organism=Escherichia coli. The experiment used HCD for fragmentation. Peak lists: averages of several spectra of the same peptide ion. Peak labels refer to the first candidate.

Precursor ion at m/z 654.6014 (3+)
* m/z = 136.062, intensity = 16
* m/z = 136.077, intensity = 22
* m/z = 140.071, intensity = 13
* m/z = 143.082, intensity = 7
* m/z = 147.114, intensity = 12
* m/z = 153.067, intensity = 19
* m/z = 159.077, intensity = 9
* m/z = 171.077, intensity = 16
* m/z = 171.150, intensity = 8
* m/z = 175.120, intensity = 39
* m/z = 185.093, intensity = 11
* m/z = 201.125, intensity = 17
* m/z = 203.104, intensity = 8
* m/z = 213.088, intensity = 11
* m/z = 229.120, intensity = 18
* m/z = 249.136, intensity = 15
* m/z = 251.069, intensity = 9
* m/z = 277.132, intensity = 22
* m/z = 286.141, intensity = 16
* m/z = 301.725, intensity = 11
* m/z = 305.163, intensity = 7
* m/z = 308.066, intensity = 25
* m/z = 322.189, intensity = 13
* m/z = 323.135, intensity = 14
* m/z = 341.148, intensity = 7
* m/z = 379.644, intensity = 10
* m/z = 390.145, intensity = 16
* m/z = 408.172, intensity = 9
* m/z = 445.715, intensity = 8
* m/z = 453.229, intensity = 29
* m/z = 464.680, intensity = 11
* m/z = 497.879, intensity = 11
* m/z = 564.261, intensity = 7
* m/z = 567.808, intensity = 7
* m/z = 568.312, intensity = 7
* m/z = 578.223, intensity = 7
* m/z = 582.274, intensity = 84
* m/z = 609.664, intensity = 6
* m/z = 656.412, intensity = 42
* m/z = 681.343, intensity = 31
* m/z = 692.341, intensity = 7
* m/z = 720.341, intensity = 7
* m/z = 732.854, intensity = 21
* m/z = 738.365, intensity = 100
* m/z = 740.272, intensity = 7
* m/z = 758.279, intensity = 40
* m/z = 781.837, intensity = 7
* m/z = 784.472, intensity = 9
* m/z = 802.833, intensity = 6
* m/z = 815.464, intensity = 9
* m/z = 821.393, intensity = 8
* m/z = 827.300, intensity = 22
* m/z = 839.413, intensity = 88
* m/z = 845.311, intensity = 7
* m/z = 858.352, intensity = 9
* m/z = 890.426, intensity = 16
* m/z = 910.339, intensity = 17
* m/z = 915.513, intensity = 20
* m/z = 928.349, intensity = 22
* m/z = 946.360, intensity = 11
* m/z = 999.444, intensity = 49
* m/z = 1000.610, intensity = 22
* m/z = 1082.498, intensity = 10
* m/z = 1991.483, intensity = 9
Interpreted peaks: [(738.365, "y6"), (839.413, "y7"), (582.274, "y4"), (999.444, "y8"), (175.120, "y1"), (681.343, "y5"), (453.229, "y3"), (229.120, "int VE"), (201.125, "int VE-CO"), (286.141, "int GVE"), (322.189, "y2"), (159.077, "int TG"), (305.163, "y2-NH3"), (564.261, "y4-H2O")]
Ranking:
#1 KET[Phospho]QKS[Phospho]TC[Carbamidomethyl]TGVEMFR 50%
#2 KETQKS[Phospho]T[Phospho]C[Carbamidomethyl]TGVEMFR 25%
#3 KET[Phospho]QKST[Phospho]C[Carbamidomethyl]TGVEMFR 20%
Localization is not certain.